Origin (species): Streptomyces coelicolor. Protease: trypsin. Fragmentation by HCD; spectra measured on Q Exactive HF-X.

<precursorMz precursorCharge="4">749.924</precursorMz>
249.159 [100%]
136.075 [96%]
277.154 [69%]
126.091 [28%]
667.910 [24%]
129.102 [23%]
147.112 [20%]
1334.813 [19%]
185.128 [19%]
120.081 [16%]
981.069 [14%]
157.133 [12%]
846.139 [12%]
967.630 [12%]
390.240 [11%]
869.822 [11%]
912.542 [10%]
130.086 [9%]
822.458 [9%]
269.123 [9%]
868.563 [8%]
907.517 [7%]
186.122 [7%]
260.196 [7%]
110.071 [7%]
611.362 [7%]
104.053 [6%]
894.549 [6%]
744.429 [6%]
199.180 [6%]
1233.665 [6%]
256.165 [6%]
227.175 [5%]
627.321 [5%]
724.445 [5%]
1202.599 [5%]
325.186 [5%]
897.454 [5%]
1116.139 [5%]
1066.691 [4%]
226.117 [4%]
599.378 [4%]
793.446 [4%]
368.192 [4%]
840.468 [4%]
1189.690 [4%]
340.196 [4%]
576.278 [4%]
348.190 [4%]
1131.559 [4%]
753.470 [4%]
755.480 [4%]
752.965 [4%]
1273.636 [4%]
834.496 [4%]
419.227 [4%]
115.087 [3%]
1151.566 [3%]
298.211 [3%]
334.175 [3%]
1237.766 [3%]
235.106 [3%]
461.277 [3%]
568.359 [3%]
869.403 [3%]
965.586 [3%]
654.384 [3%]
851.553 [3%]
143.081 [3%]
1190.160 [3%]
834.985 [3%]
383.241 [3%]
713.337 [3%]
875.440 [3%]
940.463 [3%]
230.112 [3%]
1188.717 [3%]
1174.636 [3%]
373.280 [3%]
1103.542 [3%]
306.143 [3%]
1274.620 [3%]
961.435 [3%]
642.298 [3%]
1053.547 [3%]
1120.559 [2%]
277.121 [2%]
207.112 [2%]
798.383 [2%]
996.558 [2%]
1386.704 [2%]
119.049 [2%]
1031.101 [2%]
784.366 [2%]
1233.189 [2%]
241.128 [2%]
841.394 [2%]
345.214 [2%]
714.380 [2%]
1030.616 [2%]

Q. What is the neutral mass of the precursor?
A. 2995.667 Da, i.e. (m/z − 1.00728) × 4.

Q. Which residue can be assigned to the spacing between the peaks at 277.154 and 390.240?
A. Taking the difference yields 113.086, in agreement with leucine or isoleucine (L/I), residue mass 113.084.

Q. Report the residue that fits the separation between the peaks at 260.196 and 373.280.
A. Measured gap 113.084 versus residue mass 113.084: a match to leucine or isoleucine (L/I).

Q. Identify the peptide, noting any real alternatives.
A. YLLAASFGNVHGVYK[Acetyl]PGNVVLRPELLK, 99%

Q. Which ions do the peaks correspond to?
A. 110.07 imm H | 115.09 internal AA-CO | 120.08 imm F | 126.09 imm K(ac)-NH3 | 129.10 y1-H2O | 130.09 y1-NH3 | 136.08 imm Y | 143.08 internal AA | 147.11 y1 | 157.13 internal LA-CO | 185.13 internal LA | 199.18 internal LL-CO | 207.11 internal SF-CO | 227.18 internal LL | 230.11 internal AAS | 235.11 internal SF | 249.16 a2 | 256.17 internal LAA | 260.20 y2 | 269.12 internal PGN | 277.15 b2 | 298.21 internal LLA | 306.14 internal ASF | 325.19 internal K[Acetyl]PG | 334.18 internal YK[Acetyl] | 368.19 internal PGNV | 373.28 y3 | 390.24 b3 | 461.28 b4 | 599.38 y5 | 654.38 y17³⁺ | 667.91 y12²⁺ | 744.43 y20³⁺ | 752.97 y13²⁺ | 753.47 y13²⁺ iso1 | 755.48 y6 | 793.45 y21³⁺ | 822.46 y22³⁺ | 834.50 y14²⁺ | 846.14 y23³⁺ | 868.56 y7 | 869.82 y24³⁺ | 907.52 y25³⁺ | 912.54 y16²⁺ | 967.63 y8 | 981.07 y17²⁺ | 1030.62 y18²⁺ | 1066.69 y9 | 1116.14 y20²⁺ | 1233.19 y22²⁺ | 1237.77 y11 | 1334.81 y12

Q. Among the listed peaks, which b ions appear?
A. b2, b3 and b4.

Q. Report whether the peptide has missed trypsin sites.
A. Missed sites: 0.